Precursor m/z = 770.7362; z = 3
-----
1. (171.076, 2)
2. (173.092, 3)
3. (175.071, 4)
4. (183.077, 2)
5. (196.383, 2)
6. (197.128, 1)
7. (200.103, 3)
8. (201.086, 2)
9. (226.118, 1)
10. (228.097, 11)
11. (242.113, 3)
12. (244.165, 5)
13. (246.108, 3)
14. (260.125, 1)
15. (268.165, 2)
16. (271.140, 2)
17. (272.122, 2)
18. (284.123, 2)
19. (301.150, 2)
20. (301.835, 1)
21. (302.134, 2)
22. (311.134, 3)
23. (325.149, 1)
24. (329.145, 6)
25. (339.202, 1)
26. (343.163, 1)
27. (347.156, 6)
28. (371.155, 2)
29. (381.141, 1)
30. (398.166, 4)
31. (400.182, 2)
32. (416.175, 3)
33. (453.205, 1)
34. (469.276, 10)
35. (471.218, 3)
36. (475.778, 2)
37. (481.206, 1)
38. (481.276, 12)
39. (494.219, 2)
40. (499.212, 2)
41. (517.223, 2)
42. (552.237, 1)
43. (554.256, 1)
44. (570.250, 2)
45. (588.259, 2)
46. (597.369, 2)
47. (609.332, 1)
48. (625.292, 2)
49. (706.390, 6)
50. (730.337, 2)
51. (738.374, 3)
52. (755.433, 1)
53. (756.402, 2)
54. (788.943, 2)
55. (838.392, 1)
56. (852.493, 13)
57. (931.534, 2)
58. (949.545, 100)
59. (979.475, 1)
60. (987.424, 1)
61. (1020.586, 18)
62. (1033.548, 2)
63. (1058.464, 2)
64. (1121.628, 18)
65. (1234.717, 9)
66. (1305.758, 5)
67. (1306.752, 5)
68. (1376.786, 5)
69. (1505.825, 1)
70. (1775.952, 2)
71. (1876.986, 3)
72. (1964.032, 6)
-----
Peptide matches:
  SSATSTAEAQAALTAPPSAKPQPK (confidence 99%)
PTMs: none
Elemental formula: C98H164N28O36
Explained intensity: 81%
Backbone bonds with an ion: 15 of 23
From protein: BAR domain-containing protein (SMACR_12585, A0A8S9A0N5)
Location: 100-123
Organism: Sordaria macrospora
Measured neutral mass: 2309.187 Da
Order not fixed by the main ion series: S5-T6, A7-Q10, S18-A19, P21-Q22, P23-K24
Interpreted peaks: 173.092 AT internal, 175.071 b2, 183.077 AE-H2O internal, 200.103 AQ internal, 201.086 AE internal, 226.118 PQ internal, 228.097 b3-H2O, 242.113 SAT-H2O internal, 244.165 y2, 246.108 b3, 260.125 SAT internal, 271.140 AQA internal, 272.122 AEA internal, 284.123 TAE-H2O internal, 302.134 TAE internal, 329.145 b4-H2O, 347.156 b4, 400.182 AEAQ internal, 416.175 b5-H2O, 469.276 y4, 481.276 PPSAK internal, 517.223 b6-H2O, 588.259 b7-H2O, 597.369 y5, 609.332 PSAKPQ internal, 755.433 y7, 852.493 y8, 931.534 y9-H2O, 949.545 y9, 1020.586 y10, 1058.464 b12-H2O, 1121.628 y11, 1234.717 y12, 1305.758 y13, 1306.752 y13 isotope, 1376.786 y14, 1775.952 y18, 1964.032 y20

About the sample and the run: Sample species: Sordaria macrospora. Sample conditions: strain: R19027 (wild type); genotype: wild type; genome: PRJNA391581; material: mycelium; time: 7 days; medium: BMM liquid medium; method: trypsin digestion, pH 8. Cleaved with trypsin.